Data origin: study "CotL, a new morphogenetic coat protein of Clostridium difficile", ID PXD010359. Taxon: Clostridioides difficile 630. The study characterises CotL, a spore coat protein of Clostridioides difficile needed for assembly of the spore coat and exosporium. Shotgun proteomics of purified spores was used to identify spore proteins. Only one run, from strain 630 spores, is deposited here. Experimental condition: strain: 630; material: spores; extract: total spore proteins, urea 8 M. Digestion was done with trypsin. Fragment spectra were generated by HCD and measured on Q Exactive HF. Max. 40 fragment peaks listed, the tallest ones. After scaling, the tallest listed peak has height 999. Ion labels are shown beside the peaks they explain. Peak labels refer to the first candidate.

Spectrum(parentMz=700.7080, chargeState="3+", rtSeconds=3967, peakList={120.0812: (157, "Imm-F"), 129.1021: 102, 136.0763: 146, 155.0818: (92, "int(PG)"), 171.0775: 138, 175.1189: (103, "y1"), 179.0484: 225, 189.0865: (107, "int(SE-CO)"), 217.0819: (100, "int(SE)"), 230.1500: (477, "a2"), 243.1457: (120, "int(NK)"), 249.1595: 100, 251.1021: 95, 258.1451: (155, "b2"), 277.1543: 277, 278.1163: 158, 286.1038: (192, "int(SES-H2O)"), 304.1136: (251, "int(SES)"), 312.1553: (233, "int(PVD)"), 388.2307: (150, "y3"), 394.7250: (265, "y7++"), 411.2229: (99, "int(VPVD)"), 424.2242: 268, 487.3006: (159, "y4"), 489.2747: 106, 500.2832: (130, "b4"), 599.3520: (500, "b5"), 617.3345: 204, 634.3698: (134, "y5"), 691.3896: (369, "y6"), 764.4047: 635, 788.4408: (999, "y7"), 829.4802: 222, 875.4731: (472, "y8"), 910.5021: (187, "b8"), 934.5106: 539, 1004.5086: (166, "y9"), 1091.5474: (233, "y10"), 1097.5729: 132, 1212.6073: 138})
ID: (cam)-SINKVPVDVSESPGFVVNR 0.70
Neutral mass: 2099.102 Da